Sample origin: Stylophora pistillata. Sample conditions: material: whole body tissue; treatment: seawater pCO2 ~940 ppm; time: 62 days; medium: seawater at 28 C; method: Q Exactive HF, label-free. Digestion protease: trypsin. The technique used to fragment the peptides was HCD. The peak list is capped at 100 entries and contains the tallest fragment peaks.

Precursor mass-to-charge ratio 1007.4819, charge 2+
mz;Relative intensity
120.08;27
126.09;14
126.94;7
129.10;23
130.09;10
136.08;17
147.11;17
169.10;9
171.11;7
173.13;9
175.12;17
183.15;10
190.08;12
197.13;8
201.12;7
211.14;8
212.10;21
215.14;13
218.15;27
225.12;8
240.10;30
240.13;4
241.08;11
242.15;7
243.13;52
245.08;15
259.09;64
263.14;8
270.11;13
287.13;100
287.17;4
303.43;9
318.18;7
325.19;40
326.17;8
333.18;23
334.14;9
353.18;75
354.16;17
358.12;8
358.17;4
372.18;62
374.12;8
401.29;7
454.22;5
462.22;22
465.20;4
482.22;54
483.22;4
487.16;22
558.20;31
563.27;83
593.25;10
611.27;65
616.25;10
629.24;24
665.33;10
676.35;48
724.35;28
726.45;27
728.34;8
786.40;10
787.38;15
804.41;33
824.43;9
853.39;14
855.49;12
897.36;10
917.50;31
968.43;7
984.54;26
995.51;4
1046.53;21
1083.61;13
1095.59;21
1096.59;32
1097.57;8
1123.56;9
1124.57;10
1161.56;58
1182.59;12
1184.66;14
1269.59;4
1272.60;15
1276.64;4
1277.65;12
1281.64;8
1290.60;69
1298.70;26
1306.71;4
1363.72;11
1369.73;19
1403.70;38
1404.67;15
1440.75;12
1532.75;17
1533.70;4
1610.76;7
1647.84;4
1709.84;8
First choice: [Gln->pyro-Glu]-QQIEELEDELQITEDAK
Probability correct: 0.99
Competing matches: none
Modified residues: cyclisation to pyroglutamate on the N-terminus
Elemental formula: C85H136N20O36
Calculated monoisotopic mass: 2012.9426 Da
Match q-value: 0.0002
Source protein: Myosin-10 (Myh10, A0A2B4SU04)
Protein positions: 1601-1617
Order not fixed by the main ion series: Q1-Q2
Labelled peaks:
mz,ion
563.27,y5
353.18,b3
1290.60,y11
611.27,b5
259.09,EE internal
372.18,IEE internal
1161.56,y10
482.22,b4
243.13,IE internal
676.35,y6
325.19,a3
1403.70,y12
804.41,y7
917.50,y8
240.10,b2
724.35,b6
218.15,y2
333.18,y3
129.10,y1-18
462.22,y4
1046.53,y9
212.10,a2
354.16,IEE-18 internal
147.11,y1
245.08,ED internal
1272.60,y11-18
787.38,y7-17
853.39,b7
215.14,IT internal
241.08,EE-18 internal
593.25,b5-18
130.09,y1-17
786.40,y7-18
225.12,IE-18 internal
197.13,IT-18 internal
374.12,EDE internal
201.12,y2-17
242.15,QI internal
465.20,b4-17